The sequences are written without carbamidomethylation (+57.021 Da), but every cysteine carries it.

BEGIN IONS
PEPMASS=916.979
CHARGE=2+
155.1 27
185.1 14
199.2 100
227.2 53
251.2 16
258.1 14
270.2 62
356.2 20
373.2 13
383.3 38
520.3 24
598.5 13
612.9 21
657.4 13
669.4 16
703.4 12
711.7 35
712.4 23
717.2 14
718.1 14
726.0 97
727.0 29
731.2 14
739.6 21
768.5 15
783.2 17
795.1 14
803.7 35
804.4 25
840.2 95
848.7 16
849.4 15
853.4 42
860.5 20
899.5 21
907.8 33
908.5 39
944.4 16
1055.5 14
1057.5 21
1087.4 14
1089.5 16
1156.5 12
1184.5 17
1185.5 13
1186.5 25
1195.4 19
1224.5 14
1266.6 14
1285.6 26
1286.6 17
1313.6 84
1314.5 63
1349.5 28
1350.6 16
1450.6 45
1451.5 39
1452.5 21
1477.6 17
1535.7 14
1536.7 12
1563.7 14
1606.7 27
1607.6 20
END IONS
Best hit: LIEQYELR[+10.0083]EEHIDK[+8.0142]
Reliability: 99%
PTMs: a heavy SILAC label on R8 and a heavy SILAC label on K14; Theoretical neutral mass: 1831.9435 Da; Bonds covered: 13 of 13; Source protein: Alpha-taxilin (TXLNA, P40222); Location: 312-325; Neutral mass: 1831.943 Da
Explained peaks: 199.2 a2 | 726.0 b11(2+) | 840.2 b13(2+) | 1313.6 b10 | 1314.5 b10+i | 270.2 y2 | 227.2 b2 | 1450.6 b11 | 1451.5 b11+i | 383.3 y3 | 803.7 y12(2+) | 907.8 precursor-H2O(2+) | 1349.5 y10 | 1606.7 y12 | 155.1 y1 | 1285.6 a10 | 1186.5 y9 | 520.3 y4 | 1057.5 y8 | 739.6 y11(2+) | 356.2 b3 | 1607.6 y12+i | 860.5 y13(2+) | 1477.6 y11 | 1184.5 b9 | 1350.6 y10+i | 944.4 y7 | 1563.7 b12 | 1055.5 b8 | 657.4 b10(2+) | 1185.5 b9+i

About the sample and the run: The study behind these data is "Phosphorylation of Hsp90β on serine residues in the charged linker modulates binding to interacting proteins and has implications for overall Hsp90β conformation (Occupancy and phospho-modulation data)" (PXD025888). This sample is of Homo sapiens origin. Instrument used: Orbitrap Fusion. Low-resolution MS/MS; allow 0.5 m/z on fragment masses.